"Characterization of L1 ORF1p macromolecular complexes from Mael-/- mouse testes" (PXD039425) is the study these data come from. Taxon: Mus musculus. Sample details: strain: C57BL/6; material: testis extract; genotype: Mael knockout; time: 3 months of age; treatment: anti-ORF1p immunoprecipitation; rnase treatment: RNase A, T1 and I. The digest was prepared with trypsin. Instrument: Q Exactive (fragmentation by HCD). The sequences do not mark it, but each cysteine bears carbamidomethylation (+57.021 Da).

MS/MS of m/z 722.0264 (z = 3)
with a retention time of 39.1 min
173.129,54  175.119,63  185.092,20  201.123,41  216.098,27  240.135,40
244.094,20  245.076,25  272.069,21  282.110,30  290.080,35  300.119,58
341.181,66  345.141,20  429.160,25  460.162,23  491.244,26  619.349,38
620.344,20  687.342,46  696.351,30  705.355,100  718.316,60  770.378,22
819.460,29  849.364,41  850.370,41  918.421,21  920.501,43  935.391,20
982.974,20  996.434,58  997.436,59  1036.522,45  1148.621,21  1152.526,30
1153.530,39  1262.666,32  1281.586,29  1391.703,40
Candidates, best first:
1. ISGAEDSIENIDTTVKENTK (confidence 90%)
Elemental formula: C89H150N24O38; Theoretical neutral mass: 2163.0543 Da; Error: +1.4 ppm; Intensity explained: 33%; Measured neutral mass: 2163.057 Da
Peak assignments:
173.129,54(a2)  175.119,63(?)  185.092,20(?)  201.123,41(b2)  216.098,27(SGA internal)  240.135,40(b3-H2O)
244.094,20(?)  245.076,25(?)  272.069,21(?)  282.110,30(?)  290.080,35(?)  300.119,58(?)
341.181,66(?)  345.141,20(ENT internal)  429.160,25(?)  460.162,23(?)  491.244,26(y4)  619.349,38(y5)
620.344,20(?)  687.342,46(y12-H2O 2+)  696.351,30(y12 2+)  705.355,100(?)  718.316,60(?)  770.378,22(?)
819.460,29(y7)  849.364,41(?)  850.370,41(?)  918.421,21(?)  920.501,43(y8)  935.391,20(?)
982.974,20(?)  996.434,58(?)  997.436,59(?)  1036.522,45(?)  1148.621,21(y10)  1152.526,30(?)
1153.530,39(?)  1262.666,32(y11)  1281.586,29(?)  1391.703,40(y12)